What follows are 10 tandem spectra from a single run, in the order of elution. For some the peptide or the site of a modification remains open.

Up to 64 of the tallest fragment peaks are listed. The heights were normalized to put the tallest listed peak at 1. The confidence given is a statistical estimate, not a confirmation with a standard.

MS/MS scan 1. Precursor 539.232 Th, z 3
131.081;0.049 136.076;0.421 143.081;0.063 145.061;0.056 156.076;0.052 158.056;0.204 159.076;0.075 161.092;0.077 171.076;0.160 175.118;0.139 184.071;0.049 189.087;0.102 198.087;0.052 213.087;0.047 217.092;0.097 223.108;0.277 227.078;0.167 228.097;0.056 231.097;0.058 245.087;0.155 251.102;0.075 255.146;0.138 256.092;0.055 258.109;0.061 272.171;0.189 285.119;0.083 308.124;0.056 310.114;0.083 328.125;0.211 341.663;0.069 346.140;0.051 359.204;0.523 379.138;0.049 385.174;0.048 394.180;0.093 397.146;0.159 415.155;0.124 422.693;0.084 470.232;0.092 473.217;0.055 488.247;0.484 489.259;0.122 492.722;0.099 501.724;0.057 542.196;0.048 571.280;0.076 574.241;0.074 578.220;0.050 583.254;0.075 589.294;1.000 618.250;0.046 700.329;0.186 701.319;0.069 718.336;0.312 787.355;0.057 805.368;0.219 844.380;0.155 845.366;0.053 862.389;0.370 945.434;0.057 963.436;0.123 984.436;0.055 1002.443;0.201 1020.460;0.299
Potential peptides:
1) [Carbamyl]-GGSTSYGTGSETESPR, probability 0.85
2) another sequence or form, probability 0.15
Ion assignments:
y1: 175.118
y2: 272.171
y3: 359.204
y4: 488.247
y5: 589.294
y6: 718.336
y7: 805.368
y8: 862.389
y9: 963.436
y10: 1020.460
b2: 158.056
b3: 245.087
b4: 346.140
y2-NH3: 255.146
y4-H2O: 470.232
y5-H2O: 571.280
y6-H2O: 700.329
y7-H2O: 787.355
y7-H2O 2+: 394.180
y8-H2O: 844.380
y8-NH3: 845.366
y8-H2O 2+: 422.693
y9-H2O: 945.434
y9-H2O 2+: 473.217
y10-H2O: 1002.443
y10-H2O 2+: 501.724
y11-H2O 2+: 583.254
b3-H2O: 227.078
b4-H2O: 328.125
b5-H2O: 415.155
b6-H2O: 578.220
a3: 217.092
int. GT-CO: 131.081
int. GS: 145.061
int. GT: 159.076
int. ST-CO: 161.092
int. ST-H2O: 171.076
int. ST: 189.087
int. ET-H2O: 213.087
int. SY-CO: 223.108
int. ET: 231.097
int. SY: 251.102
int. SYG: 308.124
immonium Y: 136.076

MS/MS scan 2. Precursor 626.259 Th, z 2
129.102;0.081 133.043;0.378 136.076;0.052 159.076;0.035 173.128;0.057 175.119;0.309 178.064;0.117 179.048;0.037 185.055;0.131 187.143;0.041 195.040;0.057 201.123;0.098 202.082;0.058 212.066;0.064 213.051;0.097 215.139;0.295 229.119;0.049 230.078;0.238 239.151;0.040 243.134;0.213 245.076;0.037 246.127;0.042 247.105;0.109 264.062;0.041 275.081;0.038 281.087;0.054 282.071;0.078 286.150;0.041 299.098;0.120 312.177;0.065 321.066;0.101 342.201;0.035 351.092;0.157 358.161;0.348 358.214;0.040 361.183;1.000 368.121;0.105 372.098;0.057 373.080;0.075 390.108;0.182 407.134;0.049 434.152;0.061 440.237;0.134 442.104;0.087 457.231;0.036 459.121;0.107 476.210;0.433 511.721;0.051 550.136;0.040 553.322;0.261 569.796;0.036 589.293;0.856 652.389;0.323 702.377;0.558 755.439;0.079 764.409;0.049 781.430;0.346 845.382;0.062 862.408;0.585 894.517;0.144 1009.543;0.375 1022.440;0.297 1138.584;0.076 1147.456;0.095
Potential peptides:
1) DNC[Carbamidomethyl]C[Carbamidomethyl]ILDE[Carbamidomethyl]R, probability 0.75
2) another sequence or form, probability 0.25
Ion assignments:
y1: 175.119
y2: 361.183
y3: 476.210
y4: 589.293
y5: 702.377
y6: 862.408
y7: 1022.440
y7 2+: 511.721
b2: 230.078
b3: 390.108
b4: 550.136
y6-NH3: 845.382
b2-H2O: 212.066
b2-NH3: 213.051
b3-H2O: 372.098
b3-NH3: 373.080
a2: 202.082
int. LD-CO: 201.123
int. LD: 229.119
int. NC[Carbamidomethyl]: 275.081
int. C[Carbamidomethyl]C[Carbamidomethyl]: 321.066
int. ILD: 342.201
int. C[Carbamidomethyl]C[Carbamidomethyl]I: 434.152
immonium C(cam): 133.043

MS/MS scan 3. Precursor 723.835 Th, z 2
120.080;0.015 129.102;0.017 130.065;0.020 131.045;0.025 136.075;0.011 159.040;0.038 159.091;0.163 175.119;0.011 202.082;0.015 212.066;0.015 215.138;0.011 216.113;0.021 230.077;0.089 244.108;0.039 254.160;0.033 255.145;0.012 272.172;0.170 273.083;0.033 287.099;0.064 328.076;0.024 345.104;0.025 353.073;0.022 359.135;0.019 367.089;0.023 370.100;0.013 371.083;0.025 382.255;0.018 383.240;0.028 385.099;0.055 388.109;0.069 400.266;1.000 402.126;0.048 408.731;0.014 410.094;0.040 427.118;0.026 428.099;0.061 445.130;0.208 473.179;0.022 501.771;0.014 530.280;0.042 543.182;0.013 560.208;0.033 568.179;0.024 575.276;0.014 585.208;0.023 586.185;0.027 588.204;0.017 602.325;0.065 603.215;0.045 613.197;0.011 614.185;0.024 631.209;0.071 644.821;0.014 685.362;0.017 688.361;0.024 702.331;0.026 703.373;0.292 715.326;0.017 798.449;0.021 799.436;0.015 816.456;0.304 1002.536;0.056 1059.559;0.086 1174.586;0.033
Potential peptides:
1) [Carbamyl]-DNDGWLTSDPRK, probability 0.85
2) another sequence or form, probability 0.15
Ion assignments:
y3: 400.266
y5: 602.325
y6: 703.373
y7: 816.456
y7 2+: 408.731
y8: 1002.536
y8 2+: 501.771
y9: 1059.559
y9 2+: 530.280
y10: 1174.586
y11 2+: 644.821
b1: 159.040
b2: 273.083
b3: 388.109
b4: 445.130
b5: 631.209
y1-H2O: 129.102
y3-H2O: 382.255
y3-NH3: 383.240
y6-H2O: 685.362
y7-H2O: 798.449
y7-NH3: 799.436
b3-H2O: 370.100
b3-NH3: 371.083
b4-H2O: 427.118
b5-H2O: 613.197
b5-NH3: 614.185
a1: 131.045
a5: 603.215
precursor-NH3 2+: 715.326
int. ND-CO: 202.082
int. LT: 215.138
int. GW-CO: 216.113
int. ND: 230.077
int. GW: 244.108
int. PR: 254.160
int. NDG: 287.099
int. DGW: 359.135
int. NDGW: 473.179
immonium W: 159.091

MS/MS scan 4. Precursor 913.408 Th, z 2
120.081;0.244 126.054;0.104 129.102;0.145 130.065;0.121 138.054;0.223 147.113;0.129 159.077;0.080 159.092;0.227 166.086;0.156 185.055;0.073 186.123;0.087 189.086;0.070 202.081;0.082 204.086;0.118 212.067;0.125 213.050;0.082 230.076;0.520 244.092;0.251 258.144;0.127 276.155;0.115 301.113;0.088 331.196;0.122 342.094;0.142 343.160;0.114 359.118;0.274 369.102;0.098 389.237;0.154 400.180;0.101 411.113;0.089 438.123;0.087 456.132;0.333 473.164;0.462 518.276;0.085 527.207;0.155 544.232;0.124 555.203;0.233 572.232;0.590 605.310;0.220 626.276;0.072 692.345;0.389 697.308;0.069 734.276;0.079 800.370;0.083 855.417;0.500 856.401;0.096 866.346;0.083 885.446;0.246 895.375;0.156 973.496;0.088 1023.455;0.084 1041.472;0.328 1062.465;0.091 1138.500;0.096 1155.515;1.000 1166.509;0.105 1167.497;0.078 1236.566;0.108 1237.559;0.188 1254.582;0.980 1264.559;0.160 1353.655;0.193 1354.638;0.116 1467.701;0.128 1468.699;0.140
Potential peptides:
1) DNENVVNE[Carbamidomethyl]YSSELEK, probability 0.90
Ion assignments:
y1: 147.113
y2: 276.155
y3: 389.237
y4: 518.276
y5: 605.310
y6: 692.345
y7: 855.417
y8: 1041.472
y9: 1155.515
y10: 1254.582
y11: 1353.655
y12: 1467.701
b2: 230.076
b3: 359.118
b4: 473.164
b5: 572.232
y1-H2O: 129.102
y2-H2O: 258.144
y8-H2O: 1023.455
y9-NH3: 1138.500
y10-H2O: 1236.566
y10-NH3: 1237.559
b2-H2O: 212.067
b2-NH3: 213.050
b3-NH3: 342.094
b4-NH3: 456.132
b5-NH3: 555.203
a2: 202.081
a5: 544.232
int. NE: 244.092
int. NE[Carbamidomethyl]: 301.113
int. ENV: 343.160
int. VNE[Carbamidomethyl]: 400.180
y12 13C: 1468.699

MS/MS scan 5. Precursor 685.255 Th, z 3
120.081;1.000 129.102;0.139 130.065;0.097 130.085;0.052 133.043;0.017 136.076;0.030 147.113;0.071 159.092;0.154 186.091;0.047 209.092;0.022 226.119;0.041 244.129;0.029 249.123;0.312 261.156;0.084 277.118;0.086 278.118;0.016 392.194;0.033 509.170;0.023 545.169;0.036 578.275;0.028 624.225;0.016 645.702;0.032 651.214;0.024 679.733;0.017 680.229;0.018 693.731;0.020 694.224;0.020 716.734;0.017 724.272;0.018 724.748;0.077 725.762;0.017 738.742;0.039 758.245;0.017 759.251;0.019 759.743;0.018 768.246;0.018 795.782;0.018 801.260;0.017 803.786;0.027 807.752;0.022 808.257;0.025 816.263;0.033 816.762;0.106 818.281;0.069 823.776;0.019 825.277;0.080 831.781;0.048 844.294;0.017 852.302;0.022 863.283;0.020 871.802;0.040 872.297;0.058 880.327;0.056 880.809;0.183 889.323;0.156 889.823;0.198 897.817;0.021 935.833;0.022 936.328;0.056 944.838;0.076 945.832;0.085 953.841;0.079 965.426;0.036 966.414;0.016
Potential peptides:
1) FEGNC[Carbamidomethyl]AEQDGSGWWMNK, carrying a calcium ion in place of two protons (+37.947 Da) at an undetermined site, probability 0.90
Ion assignments:
y1: 147.113
y2: 261.156
y3: 392.194
y4: 578.275
y8: 965.426
y13 2+: 803.786
y15 2+: 889.323
y16 2+: 953.841
b2: 277.118
y1-H2O: 129.102
y1-NH3: 130.085
y2-NH3: 244.129
y14-NH3 2+: 852.302
y15-NH3 2+: 880.809
y16-H2O 2+: 944.838
a2: 249.123
immonium F: 120.081
immonium C(cam): 133.043
immonium W: 159.092
y15 2+ 13C: 889.823

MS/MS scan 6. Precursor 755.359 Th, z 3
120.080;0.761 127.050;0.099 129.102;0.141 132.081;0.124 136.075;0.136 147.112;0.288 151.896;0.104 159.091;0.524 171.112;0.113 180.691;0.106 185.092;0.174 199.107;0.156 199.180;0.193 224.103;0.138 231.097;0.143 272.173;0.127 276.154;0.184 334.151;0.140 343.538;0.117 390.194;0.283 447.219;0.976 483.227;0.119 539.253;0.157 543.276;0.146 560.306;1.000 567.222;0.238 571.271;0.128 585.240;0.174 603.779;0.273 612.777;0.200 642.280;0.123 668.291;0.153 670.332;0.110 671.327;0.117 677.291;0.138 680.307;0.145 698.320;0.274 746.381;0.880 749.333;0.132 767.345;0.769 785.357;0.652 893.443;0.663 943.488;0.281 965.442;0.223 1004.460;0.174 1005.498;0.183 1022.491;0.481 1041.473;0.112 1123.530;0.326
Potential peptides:
1) EGFGH[Carbamidomethyl]LSPTGTTEFWLGNEK, probability 0.40
2) [Carbamidomethyl]-EGFGHLSPTGTTEFWLGNEK, probability 0.20
3) E[Carbamidomethyl]GFGHLSPTGTTEFWLGNEK, probability 0.10
4) another sequence or form, probability 0.30
Positional isomers that this scan does not fully resolve.
Ion assignments (first sequence):
y1: 147.112
y2: 276.154
y3: 390.194
y4: 447.219
y5: 560.306
y6: 746.381
y7: 893.443
y8: 1022.491
y9: 1123.530
b5: 585.240
b6: 698.320
b7: 785.357
b11 2+: 571.271
y1-H2O: 129.102
y5-NH3: 543.276
b5-H2O: 567.222
b6-H2O: 680.307
b7-H2O: 767.345
b9-H2O: 965.442
b9-H2O 2+: 483.227
b12-H2O 2+: 612.777
a6: 670.332
int. LG: 171.112
int. SP: 185.092
int. PT: 199.107
int. TE: 231.097
int. FW: 334.151
immonium F: 120.080
immonium W: 159.091

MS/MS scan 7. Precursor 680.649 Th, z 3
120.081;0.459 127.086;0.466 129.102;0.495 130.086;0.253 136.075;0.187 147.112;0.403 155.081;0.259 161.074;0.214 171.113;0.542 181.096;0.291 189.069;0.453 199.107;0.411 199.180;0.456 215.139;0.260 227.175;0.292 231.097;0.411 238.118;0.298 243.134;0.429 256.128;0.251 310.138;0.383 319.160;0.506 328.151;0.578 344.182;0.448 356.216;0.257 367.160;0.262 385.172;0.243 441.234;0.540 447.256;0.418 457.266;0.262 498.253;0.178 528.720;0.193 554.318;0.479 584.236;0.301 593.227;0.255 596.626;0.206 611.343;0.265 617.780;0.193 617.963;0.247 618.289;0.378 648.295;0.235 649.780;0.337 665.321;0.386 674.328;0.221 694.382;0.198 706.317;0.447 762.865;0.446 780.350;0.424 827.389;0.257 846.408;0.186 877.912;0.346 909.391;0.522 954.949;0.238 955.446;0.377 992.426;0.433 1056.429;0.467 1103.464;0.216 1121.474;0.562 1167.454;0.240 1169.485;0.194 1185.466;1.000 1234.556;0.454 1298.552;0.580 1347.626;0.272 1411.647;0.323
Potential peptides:
1) MGPTELLIEM[Oxidation]EDW[Dioxidation]KGDK, probability 0.90
Ion assignments:
y1: 147.112
y3: 319.160
y4: 447.256
y5: 665.321
y6: 780.350
y7: 909.391
y8: 1056.429
y8 2+: 528.720
y9: 1185.466
y10: 1298.552
y10 2+: 649.780
y11: 1411.647
y11 2+: 706.317
y12 2+: 762.865
y13 2+: 827.389
y14 2+: 877.912
y15 3+: 617.963
y16 2+: 954.949
b2: 189.069
y1-H2O: 129.102
y1-NH3: 130.086
y5-NH3: 648.295
y8-CH4SO: 992.426
y9-CH4SO: 1121.474
y9-H2O: 1167.454
y9-H2O 2+: 584.236
y10-CH4SO: 1234.556
y10-CH4SO 2+: 617.780
a2: 161.074
int. GPT-H2O: 238.118
int. GPT: 256.128
int. PTE-H2O: 310.138
int. PTE: 328.151
int. TEL: 344.182
int. ELL: 356.216
int. GPTE: 385.172
int. PTEL: 441.234
int. TELL: 457.266
int. PTELL: 554.318
y16 2+ 13C: 955.446

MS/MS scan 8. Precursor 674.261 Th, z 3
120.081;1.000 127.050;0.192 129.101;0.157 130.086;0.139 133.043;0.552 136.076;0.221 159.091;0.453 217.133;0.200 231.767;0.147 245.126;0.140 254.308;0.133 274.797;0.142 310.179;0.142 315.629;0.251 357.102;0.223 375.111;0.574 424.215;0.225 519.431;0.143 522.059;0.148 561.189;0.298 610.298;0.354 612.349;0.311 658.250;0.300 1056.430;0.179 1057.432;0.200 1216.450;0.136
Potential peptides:
1) [Carbamidomethyl]-DSDWPFC[Carbamidomethyl]SDEDWNYK, probability 0.70
2) another sequence or form, probability 0.30
Ion assignments:
y2: 310.179
y3: 424.215
y4: 610.298
y8: 1056.430
y9: 1216.450
b3: 375.111
b4: 561.189
b5: 658.250
y1-H2O: 129.101
y1-NH3: 130.086
b3-H2O: 357.102
int. PF-CO: 217.133
int. PF: 245.126
immonium F: 120.081
immonium C(cam): 133.043
immonium Y: 136.076
immonium W: 159.091
y8 13C: 1057.432

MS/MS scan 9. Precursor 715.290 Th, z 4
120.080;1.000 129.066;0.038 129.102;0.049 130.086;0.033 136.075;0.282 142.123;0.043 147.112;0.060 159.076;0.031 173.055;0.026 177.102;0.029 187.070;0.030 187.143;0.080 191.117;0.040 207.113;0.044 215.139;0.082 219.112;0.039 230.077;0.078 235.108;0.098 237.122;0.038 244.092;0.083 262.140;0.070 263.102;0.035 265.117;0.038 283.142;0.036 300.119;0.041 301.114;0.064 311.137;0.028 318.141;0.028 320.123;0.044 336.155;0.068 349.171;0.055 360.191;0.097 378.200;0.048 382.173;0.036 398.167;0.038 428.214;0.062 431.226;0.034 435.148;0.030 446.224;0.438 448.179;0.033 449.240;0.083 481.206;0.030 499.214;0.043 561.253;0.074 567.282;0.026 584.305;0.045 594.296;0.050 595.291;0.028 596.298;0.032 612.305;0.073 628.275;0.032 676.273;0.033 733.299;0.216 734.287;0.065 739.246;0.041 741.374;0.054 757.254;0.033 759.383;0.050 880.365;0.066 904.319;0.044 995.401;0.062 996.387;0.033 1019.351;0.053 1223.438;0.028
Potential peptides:
1) LTYAYFAGGDAGDAFDGFDFGDDPSDK + an aluminium ion in place of three protons (+23.958 Da) (site open), probability 0.90
Ion assignments:
y1: 147.112
y2: 262.140
y3: 349.171
y4: 446.224
y5: 561.253
y6: 676.273
y7: 733.299
y8: 880.365
y9: 1019.351
y11: 1223.438
b2: 215.139
b3: 378.200
b4: 449.240
b5: 612.305
b6: 759.383
y1-H2O: 129.102
y1-NH3: 130.086
y4-H2O: 428.214
b3-H2O: 360.191
b4-H2O: 431.226
b5-H2O: 594.296
b6-H2O: 741.374
a2: 187.143
a5: 584.305
int. AG: 129.066
int. DA-CO: 159.076
int. GD: 173.055
int. DA: 187.070
int. FA-CO: 191.117
int. YA-CO: 207.113
int. FA: 219.112
int. GGD: 230.077
int. YA: 235.108
int. TY-CO: 237.122
int. GDA: 244.092
int. FD: 263.102
int. TY: 265.117
int. YF-CO: 283.142
int. DPS: 300.119
int. AGGD: 301.114
int. YF: 311.137
int. FDG: 320.123
int. TYA: 336.155
int. AYF: 382.173
int. FGDD: 435.148
int. TYAY: 499.214
immonium F: 120.080
immonium Y: 136.075

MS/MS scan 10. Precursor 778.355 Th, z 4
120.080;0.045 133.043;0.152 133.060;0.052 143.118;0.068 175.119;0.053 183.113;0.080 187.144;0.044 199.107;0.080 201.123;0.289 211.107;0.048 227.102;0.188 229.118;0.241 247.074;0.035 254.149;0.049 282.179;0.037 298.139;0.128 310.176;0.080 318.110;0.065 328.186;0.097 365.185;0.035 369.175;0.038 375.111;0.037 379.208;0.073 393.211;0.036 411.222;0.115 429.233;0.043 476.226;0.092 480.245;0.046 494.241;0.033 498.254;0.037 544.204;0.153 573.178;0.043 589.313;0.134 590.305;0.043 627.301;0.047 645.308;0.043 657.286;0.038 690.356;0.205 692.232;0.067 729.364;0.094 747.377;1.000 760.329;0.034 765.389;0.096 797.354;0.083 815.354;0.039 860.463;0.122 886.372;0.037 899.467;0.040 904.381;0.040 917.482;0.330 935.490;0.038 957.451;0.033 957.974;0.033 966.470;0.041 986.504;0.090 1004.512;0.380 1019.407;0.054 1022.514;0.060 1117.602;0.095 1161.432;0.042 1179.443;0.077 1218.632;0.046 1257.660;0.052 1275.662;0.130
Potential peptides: no confident match

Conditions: Sample from Homo sapiens. Conditioned media (48 h supplement-free culture or L-PRF), 3 kDa ultrafiltration, BCA assay, 10 µg protein trypsin digested; 0.5 µg peptides on Ultimate 3000 nano-LC with Orbitrap Exploris 480, label-free quantitation. Sample details: material: L-PRF conditioned medium; extract: conditioned medium, 3 kDa ultrafiltration. Digestion protease: trypsin. The data were collected using HCD fragmentation.